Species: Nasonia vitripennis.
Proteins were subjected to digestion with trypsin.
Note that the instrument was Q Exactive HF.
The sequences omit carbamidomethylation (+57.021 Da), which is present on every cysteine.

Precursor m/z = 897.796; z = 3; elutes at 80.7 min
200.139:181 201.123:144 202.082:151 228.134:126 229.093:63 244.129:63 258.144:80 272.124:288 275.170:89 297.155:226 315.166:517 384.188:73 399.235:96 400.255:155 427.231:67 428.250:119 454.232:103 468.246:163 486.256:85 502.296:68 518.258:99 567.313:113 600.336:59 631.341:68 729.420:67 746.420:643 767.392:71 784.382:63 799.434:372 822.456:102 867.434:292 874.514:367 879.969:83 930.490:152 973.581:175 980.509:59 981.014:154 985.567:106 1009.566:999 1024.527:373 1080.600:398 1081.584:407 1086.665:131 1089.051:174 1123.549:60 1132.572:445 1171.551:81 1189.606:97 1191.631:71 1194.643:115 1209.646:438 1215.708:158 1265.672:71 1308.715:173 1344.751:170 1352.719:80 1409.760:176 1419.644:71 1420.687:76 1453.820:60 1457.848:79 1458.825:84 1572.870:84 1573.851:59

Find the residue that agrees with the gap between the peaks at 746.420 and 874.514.
A gap of 128.094 fits lysine (K), residue mass 128.095.

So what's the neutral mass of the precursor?
2690.366 Da, from (m/z − 1.00728) × 3.

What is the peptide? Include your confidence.
ISNLSESTTDADLEELVKPFGAVQK, 99%

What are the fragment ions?
200.139 [internal-NL-CO] | 201.123 [b2] | 202.082 [internal-SN] | 228.134 [internal-NL] | 258.144 [y2-NH3] | 275.170 [y2] | 297.155 [b3-H2O] | 315.166 [b3] | 400.255 [a4] | 428.250 [b4] | 502.296 [y5] | 729.420 [y13 2+] | 746.420 [y7] | 822.456 [y15 2+] | 874.514 [y8] | 879.969 [y16 2+] | 930.490 [y17 2+] | 973.581 [y9] | 981.014 [y18 2+] | 1024.527 [y19 2+] | 1086.665 [y10] | 1089.051 [y20 2+] | 1132.572 [y21 2+] | 1215.708 [y11] | 1344.751 [y12] | 1572.870 [y14]
Probable co-eluting peptide: DGVLTVEAPLPALGQGEK, 2+, precursor 897.49. Ions: 272.124 [b3] | 486.256 [b5] | 518.258 [y5] | 631.341 [y6] | 799.434 [y8] | 1009.566 [y10] | 1080.600 [y11] | 1209.646 [y12] | 1308.715 [y13] | 1409.760 [y14]